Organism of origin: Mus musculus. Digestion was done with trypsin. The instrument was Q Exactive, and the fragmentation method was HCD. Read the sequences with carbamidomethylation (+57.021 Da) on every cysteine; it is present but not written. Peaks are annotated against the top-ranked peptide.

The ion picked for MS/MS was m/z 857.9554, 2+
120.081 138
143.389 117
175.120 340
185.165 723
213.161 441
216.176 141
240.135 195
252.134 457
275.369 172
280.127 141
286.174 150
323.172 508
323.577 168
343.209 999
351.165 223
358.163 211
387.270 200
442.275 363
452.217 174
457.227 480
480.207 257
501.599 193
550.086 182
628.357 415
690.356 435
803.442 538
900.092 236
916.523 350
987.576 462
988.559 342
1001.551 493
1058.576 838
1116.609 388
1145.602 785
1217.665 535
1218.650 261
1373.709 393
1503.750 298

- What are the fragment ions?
  y1 +R 175.120
y3 +PA 343.209
y4 +V 442.275
y5 +W 628.357
y8 +PYI 1001.551
y9 +G 1058.576
y10 +S 1145.602
y12 +DL 1373.709
b2 +VI 213.161
b4 +ED 457.227
a2 185.165

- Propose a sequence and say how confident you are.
  VIEDLSGPYIWVPAR [90%]
Likely also present: EPAAETEALLGMDLVR, 2+, precursor 857.94. Ions: y3 387.270, y6 690.356, y7 803.442, y8 916.523, y10 1116.609